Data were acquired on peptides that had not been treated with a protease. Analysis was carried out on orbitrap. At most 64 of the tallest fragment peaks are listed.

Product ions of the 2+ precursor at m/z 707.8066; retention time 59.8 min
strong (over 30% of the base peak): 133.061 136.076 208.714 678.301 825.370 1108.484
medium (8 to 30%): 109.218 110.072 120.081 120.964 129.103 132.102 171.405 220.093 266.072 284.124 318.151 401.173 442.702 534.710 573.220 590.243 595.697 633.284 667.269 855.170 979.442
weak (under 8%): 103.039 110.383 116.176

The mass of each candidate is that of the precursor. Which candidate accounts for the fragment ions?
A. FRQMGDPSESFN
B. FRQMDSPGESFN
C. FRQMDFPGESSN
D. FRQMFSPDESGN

Option C. Counting the matched b and y ions gives 1 for A, 2 for B, 7 for C and 1 for D.

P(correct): 0.99
Assigned peaks:
- b5+, 678.301
- b6+, 825.370
- y1+, 133.061
- b9+, 1108.484
- y6+, 590.243
- internal PGE, 284.124
- y6-NH3+, 573.220
- b8+, 979.442
- y2+, 220.093
- imm. F, 120.081